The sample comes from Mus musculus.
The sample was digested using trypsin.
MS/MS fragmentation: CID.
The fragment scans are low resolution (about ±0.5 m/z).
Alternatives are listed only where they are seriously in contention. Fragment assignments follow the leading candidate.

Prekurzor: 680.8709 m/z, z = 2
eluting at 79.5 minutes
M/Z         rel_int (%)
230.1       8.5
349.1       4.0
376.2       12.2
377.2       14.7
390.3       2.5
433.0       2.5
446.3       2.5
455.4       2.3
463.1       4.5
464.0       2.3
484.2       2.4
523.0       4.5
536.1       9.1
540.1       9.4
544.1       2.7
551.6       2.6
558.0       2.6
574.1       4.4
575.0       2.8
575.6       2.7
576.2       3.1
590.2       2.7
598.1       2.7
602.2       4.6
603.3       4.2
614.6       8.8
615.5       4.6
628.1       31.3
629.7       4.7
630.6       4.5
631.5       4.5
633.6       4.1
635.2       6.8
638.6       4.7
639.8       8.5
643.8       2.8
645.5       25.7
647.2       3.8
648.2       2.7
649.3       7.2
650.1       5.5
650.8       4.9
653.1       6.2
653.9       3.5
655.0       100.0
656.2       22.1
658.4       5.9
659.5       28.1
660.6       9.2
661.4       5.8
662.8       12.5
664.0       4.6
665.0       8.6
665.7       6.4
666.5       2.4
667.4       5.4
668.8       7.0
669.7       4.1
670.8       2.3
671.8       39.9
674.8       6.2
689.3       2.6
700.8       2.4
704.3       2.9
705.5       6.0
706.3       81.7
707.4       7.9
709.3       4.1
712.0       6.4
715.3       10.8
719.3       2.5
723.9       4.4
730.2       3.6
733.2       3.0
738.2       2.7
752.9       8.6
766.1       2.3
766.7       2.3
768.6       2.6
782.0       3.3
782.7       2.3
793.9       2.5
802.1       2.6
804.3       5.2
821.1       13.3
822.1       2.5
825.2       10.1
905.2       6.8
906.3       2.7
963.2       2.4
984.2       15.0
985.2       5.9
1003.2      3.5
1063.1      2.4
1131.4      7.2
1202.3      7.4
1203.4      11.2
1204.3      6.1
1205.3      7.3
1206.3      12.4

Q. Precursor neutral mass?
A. It comes to 1359.727 Da, via (m/z − 1.00728) × 2.

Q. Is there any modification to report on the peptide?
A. Yes, report a TMT 6/10/11-plex tag on the N-terminus, carbamidomethylation on C6 and a TMT 6/10/11-plex tag on K7.

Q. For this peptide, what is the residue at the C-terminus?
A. K = lysine.

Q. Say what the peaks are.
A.
y1 376.2
y2 536.1
y3 649.3
y4 706.3
y5 821.1
y6 984.2
b1 377.2
b2 540.1
b3 655.0
b4 712.0
b5 825.2
a1 349.1
prec-H2O++ 671.8
b3 13C 656.2
y4 13C 707.4
y5 13C 822.1

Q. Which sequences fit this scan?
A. [+229.1629]-FYDGIC[+57.0215]K[+229.1629] 0.99